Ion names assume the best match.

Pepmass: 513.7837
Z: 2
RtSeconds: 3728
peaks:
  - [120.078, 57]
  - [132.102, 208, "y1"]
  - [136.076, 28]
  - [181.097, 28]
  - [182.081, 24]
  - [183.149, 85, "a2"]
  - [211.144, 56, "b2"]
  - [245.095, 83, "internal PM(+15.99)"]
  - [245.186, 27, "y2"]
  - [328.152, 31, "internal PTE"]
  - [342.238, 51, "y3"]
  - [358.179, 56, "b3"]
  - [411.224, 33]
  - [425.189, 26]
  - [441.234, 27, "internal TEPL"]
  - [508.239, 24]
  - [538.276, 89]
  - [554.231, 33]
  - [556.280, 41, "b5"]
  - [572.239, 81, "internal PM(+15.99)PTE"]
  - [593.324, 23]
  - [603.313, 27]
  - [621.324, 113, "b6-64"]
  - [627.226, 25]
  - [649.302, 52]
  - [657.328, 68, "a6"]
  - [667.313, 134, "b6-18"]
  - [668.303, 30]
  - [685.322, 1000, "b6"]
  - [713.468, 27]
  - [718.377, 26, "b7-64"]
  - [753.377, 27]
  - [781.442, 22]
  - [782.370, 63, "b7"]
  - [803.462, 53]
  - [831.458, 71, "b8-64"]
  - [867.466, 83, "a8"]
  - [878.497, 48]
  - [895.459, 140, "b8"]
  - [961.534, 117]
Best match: LPM(+15.99)PTEPLL
Confidence in the match: 0.85
Alternative assignments: DRGVGAEPLL - 0.10
Modified residues: oxidation on M3
Mass error: +6.0 ppm
Explained intensity: 76%
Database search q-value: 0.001
From protein: RNA polymerase II-associated protein 1 (RPAP1, Q9BWH6)
Location: 1089-1097

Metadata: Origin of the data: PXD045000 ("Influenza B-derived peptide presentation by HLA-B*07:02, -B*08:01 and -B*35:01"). Derived from Homo sapiens. Cryomilled cell lysis, HLA-I immunoaffinity purification with W6/32, acid elution, RP-HPLC fractionation pooled into 9 pools, iRT peptides spiked; DDA LC-MS/MS on Q Exactive Plus. Conditions of this sample: strain: C1R.B*35:01; material: B-lymphoblastoid cells; genotype: transfected with HLA-B*35:01; treatment: uninfected; extract: HLA class I peptides immunopurified with W6/32 antibody; fraction: pool 9. Keep in mind that nobody digested this sample with a protease before measuring it.